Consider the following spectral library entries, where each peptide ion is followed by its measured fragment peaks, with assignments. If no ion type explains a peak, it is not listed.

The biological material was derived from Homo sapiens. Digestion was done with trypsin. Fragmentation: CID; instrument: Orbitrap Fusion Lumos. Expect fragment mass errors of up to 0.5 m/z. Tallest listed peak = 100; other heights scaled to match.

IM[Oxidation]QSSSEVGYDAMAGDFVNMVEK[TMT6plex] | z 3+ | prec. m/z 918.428
```text
376.35:48% [y1]
505.34:100% [y2]
506.43:26% [y2 isotope]
604.44:66% [y3]
605.44:16% [y3 isotope]
708.33:18% [b13 2+]
735.43:46% [y4]
736.27:18% [y4 isotope]
743.95:31% [b14 2+]
771.28:18% [y12 2+]
779.29:14% [b7]
828.79:28% [y13 2+]
849.50:83% [y5]
850.48:34% [y5 isotope]
860.35:12% [b8-H2O]
878.42:56% [b8]
879.39:19% [b8 isotope]
903.73:12% [b17 2+]
948.51:36% [y6]
988.41:25% [y16 2+]
1010.36:19% [b19 2+]
1052.70:13% [y17 2+]
1080.59:14% [b10-H2O]
1096.09:24% [y18 2+]
1098.51:33% [b10]
1099.64:24% [b10 isotope]
1125.35:70% [b21 2+]
1189.97:40% [b22 2+]
1267.75:26% [y9]
1268.71:20% [y9 isotope]
1284.54:26% [b12]
1285.53:16% [b12 isotope]
1338.73:12% [y10]
1415.54:24% [b13]
1416.66:15% [b13 isotope]
```
Confidence in the match: 99%

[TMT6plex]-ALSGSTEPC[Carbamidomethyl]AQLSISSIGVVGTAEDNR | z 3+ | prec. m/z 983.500
```text
404.27:8% [y3]
533.26:15% [y4]
604.31:19% [y5]
705.38:36% [y6]
706.42:9% [y6 isotope]
722.89:42% [b12 2+]
746.45:8% [b6]
757.64:34% [b13-H2O 2+]
762.34:89% [y7]
763.31:38% [y7 isotope]
766.66:23% [b13 2+]
823.32:25% [b14 2+]
843.47:14% [y8-H2O]
844.49:9% [y8-H2O isotope]
857.67:16% [b15-H2O 2+]
861.44:52% [y8]
862.43:22% [y8 isotope]
866.80:43% [b15 2+]
875.52:69% [b7]
876.44:29% [b7 isotope]
901.29:7% [b16-H2O 2+]
957.80:100% [b17-H2O 2+]
960.54:12% [y9]
994.92:11% [b18 2+]
999.57:23% [y10-H2O]
1017.60:71% [y10]
1018.56:30% [y10 isotope]
1044.46:17% [b19 2+]
1094.11:31% [b20 2+]
1123.03:39% [b21 2+]
1130.55:13% [y11]
1203.55:11% [b10]
1304.76:11% [y13]
1305.69:10% [y13 isotope]
1331.73:9% [b11]
1444.79:16% [b12]
1445.80:13% [b12 isotope]
1644.88:13% [b14]
```
Confidence in the match: 99%

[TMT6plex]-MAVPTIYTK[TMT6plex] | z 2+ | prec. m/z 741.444
```text
333.23:3% [a1]
361.26:10% [b1]
376.31:7% [y1]
377.28:2% [y1 isotope]
404.32:4% [a2]
432.35:35% [b2]
477.41:8% [y2]
478.39:2% [y2 isotope]
503.41:10% [a3]
531.39:56% [b3]
628.47:2% [b4]
640.46:11% [y3]
711.46:4% [b5-H2O]
729.53:5% [b5]
732.53:7% [precursor-H2O 2+]
753.49:3% [y4]
842.61:5% [b6]
854.57:3% [y5]
933.63:3% [y6-H2O]
951.63:100% [y6]
952.62:4% [y6 isotope]
1005.57:6% [b7]
1050.70:9% [y7]
1106.58:5% [b8]
1121.73:11% [y8]
```
Confidence in the match: 99%

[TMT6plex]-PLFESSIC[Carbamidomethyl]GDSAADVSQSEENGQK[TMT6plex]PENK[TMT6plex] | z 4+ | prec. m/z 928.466
```text
440.34:2% [b2]
490.35:2% [y2]
537.37:10% [y5 2+]
587.35:2% [b3]
630.07:7% [y7 2+]
716.45:48% [y4 or b4]
751.60:5% [y9 2+]
816.14:8% [y10 2+]
859.43:6% [y11 2+]
890.25:10% [b15 2+]
966.97:9% [y13 2+]
993.64:18% [y24-NH3 3+ or y24-H2O 3+]
999.54:100% [y24 3+]
1003.66:11% [b7]
1004.62:7% [b7 isotope]
1016.77:3% [y14 2+]
1041.32:8% [b18 2+]
1074.32:11% [y15 2+]
1109.88:9% [y16 2+]
1163.63:4% [b8]
1164.67:2% [b8 isotope]
1255.87:3% [b22 2+]
1274.86:2% [y20 2+]
1335.67:3% [b10]
1493.67:2% [b12]
1494.74:2% [b12 isotope]
1498.54:9% [y24 2+ or b24 2+]
1778.85:3% [b15]
```
Confidence in the match: 99%

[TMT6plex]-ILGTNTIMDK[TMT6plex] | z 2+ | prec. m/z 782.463
```text
315.25:14% [a1]
343.25:32% [b1]
376.31:77% [y1]
456.37:25% [b2]
491.33:15% [y2]
513.40:9% [b3]
586.48:3% [a4]
614.39:10% [b4]
622.43:27% [y3]
728.43:15% [b5]
735.52:14% [y4]
773.68:57% [precursor-H2O 2+]
801.54:3% [a6]
829.59:12% [b6]
836.51:12% [y5]
924.71:5% [b7-H2O]
942.64:22% [b7]
950.56:17% [y6]
1051.57:9% [y7]
1073.68:15% [b8]
1090.60:5% [y8-H2O]
1108.67:53% [y8]
1170.70:4% [b9-H2O]
1188.70:100% [b9]
1189.67:9% [b9 isotope]
1203.74:4% [y9-H2O]
1221.70:57% [y9]
1222.67:5% [y9 isotope]
```
Confidence in the match: 99%